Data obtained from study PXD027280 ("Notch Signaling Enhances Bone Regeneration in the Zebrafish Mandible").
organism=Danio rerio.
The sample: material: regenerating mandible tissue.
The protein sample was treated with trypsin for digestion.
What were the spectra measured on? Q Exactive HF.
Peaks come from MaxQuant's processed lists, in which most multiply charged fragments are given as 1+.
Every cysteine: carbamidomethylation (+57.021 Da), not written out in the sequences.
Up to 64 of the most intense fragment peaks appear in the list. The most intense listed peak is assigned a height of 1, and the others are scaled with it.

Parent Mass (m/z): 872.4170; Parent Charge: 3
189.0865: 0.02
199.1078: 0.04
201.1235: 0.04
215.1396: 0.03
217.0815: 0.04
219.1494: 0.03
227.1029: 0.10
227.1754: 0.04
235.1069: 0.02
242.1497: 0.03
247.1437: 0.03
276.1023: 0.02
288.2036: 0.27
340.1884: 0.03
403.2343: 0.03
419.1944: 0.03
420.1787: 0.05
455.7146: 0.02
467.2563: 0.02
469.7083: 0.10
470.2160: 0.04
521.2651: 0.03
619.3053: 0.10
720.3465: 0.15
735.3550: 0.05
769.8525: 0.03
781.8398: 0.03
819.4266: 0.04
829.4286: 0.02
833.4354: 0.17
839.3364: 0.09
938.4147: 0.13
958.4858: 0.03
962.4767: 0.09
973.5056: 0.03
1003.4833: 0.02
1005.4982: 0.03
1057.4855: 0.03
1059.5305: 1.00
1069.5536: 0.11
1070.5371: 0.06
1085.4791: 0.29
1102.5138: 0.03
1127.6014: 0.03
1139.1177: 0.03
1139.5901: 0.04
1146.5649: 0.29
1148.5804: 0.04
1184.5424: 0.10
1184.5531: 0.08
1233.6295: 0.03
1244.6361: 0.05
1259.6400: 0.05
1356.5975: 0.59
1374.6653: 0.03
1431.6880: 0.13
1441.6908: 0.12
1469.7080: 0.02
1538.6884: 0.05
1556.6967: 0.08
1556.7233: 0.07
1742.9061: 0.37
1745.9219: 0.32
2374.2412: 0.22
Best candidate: DTSNHFHVFVGDLSPEITTDDIR [near certain]
PTMs: none; Residues whose order the peaks leave open: D1-T2, S3-H7, T19-D20, I22-R23
Peak identities:
mz,ion
288.2036,y2
403.2343,y3
619.3053,y5
720.3465,y6
833.4354,y7
962.4767,y8
1059.5305,y9
1146.5649,y10
1259.6400,y11
1374.6653,y12
1431.6880,y13
217.0815,b2
839.3364,b7
420.1787,b7++
938.4147,b8
469.7083,b8++
1085.4791,b9
1184.5531,b10
1356.5975,b12
1469.7080,b13
735.3550,b13++
1556.7233,b14
521.2651,y9-H2O++
1538.6884,b14-H2O
769.8525,b14-H2O++
189.0865,a2
1057.4855,a9
1441.6908,a13
199.1078,internal PE-CO
201.1235,internal LS
215.1396,internal IT
219.1494,internal VF-CO
227.1029,internal PE
247.1437,internal VF
340.1884,internal PEI
419.1944,internal FVGD